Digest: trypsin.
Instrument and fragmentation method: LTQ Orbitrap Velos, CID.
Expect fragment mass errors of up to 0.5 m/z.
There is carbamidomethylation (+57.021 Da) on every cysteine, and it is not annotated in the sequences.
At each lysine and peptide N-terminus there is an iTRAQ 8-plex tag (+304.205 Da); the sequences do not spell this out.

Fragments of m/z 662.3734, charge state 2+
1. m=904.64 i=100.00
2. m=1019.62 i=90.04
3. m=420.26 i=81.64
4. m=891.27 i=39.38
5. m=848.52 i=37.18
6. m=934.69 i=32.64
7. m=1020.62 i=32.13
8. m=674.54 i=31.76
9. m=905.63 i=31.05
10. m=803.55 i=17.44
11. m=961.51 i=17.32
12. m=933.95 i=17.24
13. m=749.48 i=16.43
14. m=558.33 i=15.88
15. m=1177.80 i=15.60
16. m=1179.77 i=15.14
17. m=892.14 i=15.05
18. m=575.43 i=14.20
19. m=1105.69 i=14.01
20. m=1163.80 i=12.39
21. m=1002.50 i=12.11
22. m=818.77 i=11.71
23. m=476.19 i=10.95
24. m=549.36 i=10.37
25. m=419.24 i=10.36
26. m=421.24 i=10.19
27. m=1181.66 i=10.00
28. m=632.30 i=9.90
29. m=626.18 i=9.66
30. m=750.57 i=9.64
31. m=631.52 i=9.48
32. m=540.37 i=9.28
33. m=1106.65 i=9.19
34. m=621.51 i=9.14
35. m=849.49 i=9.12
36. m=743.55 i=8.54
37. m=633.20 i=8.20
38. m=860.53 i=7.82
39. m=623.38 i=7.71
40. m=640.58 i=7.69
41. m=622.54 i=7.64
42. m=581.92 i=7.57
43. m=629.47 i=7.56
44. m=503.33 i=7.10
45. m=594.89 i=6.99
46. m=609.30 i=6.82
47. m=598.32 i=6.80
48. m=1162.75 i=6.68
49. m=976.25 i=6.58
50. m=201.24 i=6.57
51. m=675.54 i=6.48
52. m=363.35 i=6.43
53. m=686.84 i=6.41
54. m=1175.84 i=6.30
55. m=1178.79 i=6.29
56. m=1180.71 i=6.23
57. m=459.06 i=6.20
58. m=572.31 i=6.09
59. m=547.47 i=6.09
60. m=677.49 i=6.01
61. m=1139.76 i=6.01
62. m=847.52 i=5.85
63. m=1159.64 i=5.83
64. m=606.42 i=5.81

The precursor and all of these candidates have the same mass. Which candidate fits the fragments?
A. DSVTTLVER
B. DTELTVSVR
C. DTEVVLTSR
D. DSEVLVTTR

Choose C, DTEVVLTSR. Matched b and y ion counts: 4 for A, 4 for B, 10 for C and 4 for D.

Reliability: 0.99
Assignments: 363.35 = y3 | 420.26 = b1 | 421.24 = b1 iso1 | 503.33 = b2-H2O | 558.33 = y5-NH3 | 575.43 = y5 | 632.30 = b3-H2O | 674.54 = y6 | 675.54 = y6 iso1 | 749.48 = b4 | 750.57 = b4 iso1 | 803.55 = y7 | 848.52 = b5 | 849.49 = b5 iso1 | 904.64 = y8 | 905.63 = y8 iso1 | 961.51 = b6